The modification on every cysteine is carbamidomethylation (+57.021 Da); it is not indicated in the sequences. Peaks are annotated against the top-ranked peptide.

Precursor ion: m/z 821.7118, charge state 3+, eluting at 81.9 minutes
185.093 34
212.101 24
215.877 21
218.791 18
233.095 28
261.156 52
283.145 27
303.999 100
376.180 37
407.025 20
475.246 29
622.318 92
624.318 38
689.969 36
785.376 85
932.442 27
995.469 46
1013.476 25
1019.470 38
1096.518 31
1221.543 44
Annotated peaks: y2 261.16, y3 376.18, y4 475.25, y5 622.32, y6 785.38, y7 932.44, y8 1019.47, y10 1221.54, b5 624.32, b8 1013.48, b8-H2O 995.47, b9-H2O 1096.52, a2 233.10
ID: EMILHPYETQSDSFYFVDNK
Confidence: 0.99
Elemental formula: C112H159N25O36S
Precursor error: +1.4 ppm
Matched intensity: 67%
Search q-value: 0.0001
Neutral mass: 2462.114 Da
Residues the ladder does not order: E1-H5, P6-E8, T9-Q10, S11-D12, N19-K20

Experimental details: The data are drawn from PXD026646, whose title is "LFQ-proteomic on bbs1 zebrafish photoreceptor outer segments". Biological source: Danio rerio. Digestion was done with trypsin. Mass spectrometer Q Exactive HF, fragmentation HCD.